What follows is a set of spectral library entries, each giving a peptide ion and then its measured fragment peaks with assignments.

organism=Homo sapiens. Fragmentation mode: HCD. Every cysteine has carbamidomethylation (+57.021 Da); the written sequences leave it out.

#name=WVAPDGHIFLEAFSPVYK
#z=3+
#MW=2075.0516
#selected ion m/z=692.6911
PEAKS
(110.072, 2) [imm H]
(120.081, 9) [imm F]
(129.102, 6) [y1-H2O]
(130.065, 11)
(130.086, 2) [y1-NH3]
(132.081, 14)
(136.076, 5) [imm Y]
(144.081, 6)
(147.113, 7) [y1]
(159.092, 25) [imm W]
(170.061, 12)
(175.119, 2)
(186.128, 12)
(187.087, 7)
(196.112, 7)
(213.139, 13)
(224.105, 2)
(230.114, 3)
(233.166, 1)
(241.134, 53)
(243.135, 2) [int LE]
(258.160, 100) [a2]
(269.128, 13)
(286.156, 46) [b2]
(308.171, 2) [int GHI]
(310.176, 11) [y2]
(312.171, 7)
(315.205, 3)
(322.188, 6)
(336.639, 2)
(340.167, 9)
(344.146, 2)
(357.192, 13) [b3]
(407.168, 3) [int PDGH]
(407.291, 1)
(415.181, 2)
(456.289, 2)
(478.209, 8)
(491.277, 2)
(506.299, 24) [y4]
(520.252, 7) [int PDGHI]
(563.297, 3)
(591.290, 13)
(593.329, 17) [y5]
(667.318, 3) [int PDGHIF]
(738.367, 5)
(740.403, 12) [y6]
(746.325, 2)
(780.402, 3)
(811.434, 18) [y7]
(851.439, 2) [y15-H2O++]
(860.937, 3)
(895.963, 10) [y16++]
(915.522, 6)
(940.472, 13) [y8]
(941.492, 7)
(980.485, 5)
(1020.742, 2)
(1051.546, 2)
(1053.562, 10) [y9]
(1200.638, 15) [y10]
(1313.712, 2) [y11]
(1314.726, 5)
(2026.312, 2)
//
Estimated confidence: 99%

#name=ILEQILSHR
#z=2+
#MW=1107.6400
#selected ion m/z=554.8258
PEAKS
(110.071, 1) [imm H]
(120.080, 7)
(129.065, 1)
(129.102, 6)
(136.076, 2)
(143.117, 2)
(159.091, 2)
(171.112, 4)
(175.118, 16) [y1]
(197.128, 1)
(199.180, 64) [a2]
(214.154, 2) [int QI-CO]
(215.138, 5) [int LE-CO]
(227.175, 37) [b2]
(240.096, 9) [int EQ-H2O]
(242.148, 2) [int QI]
(243.132, 6) [int LE]
(258.108, 9) [int EQ]
(298.024, 2)
(312.177, 7) [y2]
(325.187, 2)
(353.181, 4) [int LEQ-H2O]
(356.215, 7) [b3]
(368.217, 2) [y6-H2O++]
(368.709, 5) [y6-NH3++]
(371.191, 11) [int LEQ]
(373.241, 2)
(377.219, 4) [y6++]
(399.209, 36) [y3]
(424.224, 6)
(428.249, 4)
(432.736, 23) [y7-H2O++]
(441.743, 17) [y7++]
(454.968, 5)
(465.955, 1)
(484.274, 14) [b4]
(490.275, 2)
(490.959, 1)
(495.266, 2) [y4-NH3]
(496.985, 2)
(498.285, 28) [y8++]
(512.292, 56) [y4]
(545.817, 2) [precursor-H2O++]
(552.334, 1)
(558.772, 1)
(569.363, 4) [a5]
(597.356, 5) [b5]
(625.375, 39) [y5]
(640.319, 2)
(689.320, 1)
(708.379, 2)
(736.412, 5) [y6-NH3]
(737.406, 1)
(753.434, 49) [y6]
(755.342, 2)
(756.331, 1)
(769.478, 1)
(864.455, 9)
(882.476, 100) [y7]
(884.475, 5)
(988.444, 4)
(990.435, 2)
(995.560, 16) [y8]
(999.151, 2)
//
Estimated confidence: 99%

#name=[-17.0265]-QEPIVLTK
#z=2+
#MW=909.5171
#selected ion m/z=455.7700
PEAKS
(110.072, 2)
(120.082, 3)
(129.067, 3)
(129.103, 16) [y1-H2O]
(130.087, 7) [y1-NH3]
(136.077, 2)
(147.114, 19) [y1]
(167.083, 5)
(175.120, 3)
(183.151, 54) [int PI-CO]
(185.166, 2) [int IV-CO]
(195.078, 14)
(197.130, 2) [int LT-H2O]
(211.146, 19) [int PI]
(213.089, 14) [a2]
(213.161, 4) [int IV]
(215.141, 3) [int LT]
(223.074, 1) [b2-H2O]
(230.152, 6) [y2-H2O]
(241.084, 17) [b2]
(248.163, 34) [y2]
(282.220, 3)
(292.133, 2)
(297.195, 2)
(310.215, 13) [int PIV]
(314.210, 2) [int VLT]
(320.127, 2) [b3-H2O]
(326.724, 3) [y6-H2O++]
(334.730, 2)
(335.731, 100) [y6++]
(338.137, 20) [b3]
(343.237, 4) [y3-H2O]
(361.248, 46) [y3]
(395.306, 3)
(405.220, 3)
(417.715, 17)
(422.719, 2)
(423.226, 19) [a4]
(423.299, 6) [int PIVL]
(432.722, 3)
(433.220, 3)
(442.305, 4) [y4-H2O]
(451.223, 15) [b4]
(460.316, 59) [y4]
(465.961, 4)
(492.226, 3)
(506.337, 2)
(522.294, 1) [a5]
(524.351, 3) [int PIVLT]
(550.292, 3) [b5]
(570.802, 2)
(571.317, 3)
(573.402, 22) [y5]
(652.444, 2) [y6-H2O]
(670.456, 37) [y6]
(781.488, 1) [y7-H2O]
(812.439, 6)
(842.453, 2)
//
Estimated confidence: 99%